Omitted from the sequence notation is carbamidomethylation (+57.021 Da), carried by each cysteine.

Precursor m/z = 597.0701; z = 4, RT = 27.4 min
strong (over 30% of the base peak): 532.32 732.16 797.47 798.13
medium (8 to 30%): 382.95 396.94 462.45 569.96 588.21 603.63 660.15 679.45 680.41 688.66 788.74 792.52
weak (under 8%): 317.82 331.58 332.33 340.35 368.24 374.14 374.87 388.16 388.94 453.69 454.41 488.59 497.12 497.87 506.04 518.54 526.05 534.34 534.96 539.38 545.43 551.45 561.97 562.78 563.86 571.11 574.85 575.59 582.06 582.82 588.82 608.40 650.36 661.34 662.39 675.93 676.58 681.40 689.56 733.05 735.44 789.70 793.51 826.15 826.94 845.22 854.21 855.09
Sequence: VHTVGNAIMSGIGIGDKPVTGYAK
Chance of being right: 0.99
Precursor error: -0.4 ppm | Intensity explained: 46% | Bond coverage: 8 of 23 | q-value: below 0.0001 | Order not shown by the fragments: V1-A7, G13-I14, G15-K17, P18-K24
Matched peaks: 797.47 = y16^2 | 732.16 = y15^2 | 532.32 = y16^3 | 679.45 = b7 | 688.66 = y14^2 | 792.52 = b8 | 603.63 = y12^2 | 680.41 = b7+i | 569.96 = y17^3 | 462.45 = b9^2 | 660.15 = y13^2 | 793.51 = b8+i | 735.44 = y7 | 675.93 = b14^2

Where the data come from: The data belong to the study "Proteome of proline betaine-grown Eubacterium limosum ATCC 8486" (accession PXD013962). Sample organism: Eubacterium limosum. Recorded for this sample: strain: ATCC 8486; material: cells; medium: defined medium with 50 mM proline betaine; treatment: growth substrate proline betaine. The digesting enzyme was trypsin. Spectra were acquired on Orbitrap Fusion. The fragment scans are low resolution (about ±0.5 m/z).